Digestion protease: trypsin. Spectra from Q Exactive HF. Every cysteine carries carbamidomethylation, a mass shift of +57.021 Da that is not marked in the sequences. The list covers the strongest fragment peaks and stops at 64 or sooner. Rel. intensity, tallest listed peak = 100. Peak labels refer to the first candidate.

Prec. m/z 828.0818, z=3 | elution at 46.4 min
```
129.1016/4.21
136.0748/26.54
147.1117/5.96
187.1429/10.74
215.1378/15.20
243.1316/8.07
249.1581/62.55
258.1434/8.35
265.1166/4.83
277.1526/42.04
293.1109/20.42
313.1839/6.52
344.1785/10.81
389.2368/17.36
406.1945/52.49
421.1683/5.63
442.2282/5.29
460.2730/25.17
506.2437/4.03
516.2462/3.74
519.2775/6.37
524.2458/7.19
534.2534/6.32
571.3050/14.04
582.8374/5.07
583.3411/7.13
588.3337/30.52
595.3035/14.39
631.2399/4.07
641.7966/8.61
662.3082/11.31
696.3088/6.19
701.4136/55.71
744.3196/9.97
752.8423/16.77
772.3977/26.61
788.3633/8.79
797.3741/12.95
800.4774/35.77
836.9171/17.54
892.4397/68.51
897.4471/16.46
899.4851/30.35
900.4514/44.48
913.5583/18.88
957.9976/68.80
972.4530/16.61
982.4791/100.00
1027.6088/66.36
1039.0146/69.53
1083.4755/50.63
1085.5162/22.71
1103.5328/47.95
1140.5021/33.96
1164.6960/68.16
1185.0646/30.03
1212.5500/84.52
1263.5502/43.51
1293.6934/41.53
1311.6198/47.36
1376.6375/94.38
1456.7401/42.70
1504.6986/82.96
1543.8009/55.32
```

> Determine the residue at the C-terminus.
Residue: lysine (K).

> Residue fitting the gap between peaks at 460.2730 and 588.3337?
The spacing comes out at 128.0607. That corresponds to glutamine (Q), residue mass 128.0586.

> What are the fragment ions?
147.11: y1 | 389.24: y3 | 460.27: y4 | 588.33: y5 | 701.41: y6 | 800.48: y7 | 913.56: y8 | 1027.61: y9 | 582.84: y10 2+ | 1293.69: y11 | 1456.74: y12 | 1543.80: y13 | 772.40: y13 2+ | 836.92: y14 2+ | 982.48: y16 2+ | 1039.01: y17 2+ | 1103.53: y18 2+ | 1185.06: y19 2+ | 277.15: b2 | 406.19: b3 | 519.28: b4 | 129.10: y1-H2O | 258.14: y2-H2O | 571.31: y5-NH3 | 892.44: y15-NH3 2+ | 249.16: a2 | 215.14: int EL-CO | 243.13: int EL | 265.12: int YE-CO | 293.11: int YE | 313.18: int IQA | 421.17: int YQE | 442.23: int QALE | 534.25: int ELYQ | 136.07: Imm-Y | 583.34: y10 2+ 13C

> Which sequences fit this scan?
- IYELYQESYEHNLVIQALEK (prob. 99%)

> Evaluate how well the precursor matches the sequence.
-7.7 ppm, based on a calculated m/z of 828.0882.

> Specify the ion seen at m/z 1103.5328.
m/z 1103.5328 is assigned as y18 2+, that is, the last 18 residues (ELYQESYEHNLVIQALEK), charge 2+.

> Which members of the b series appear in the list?
b2, b3 and b4.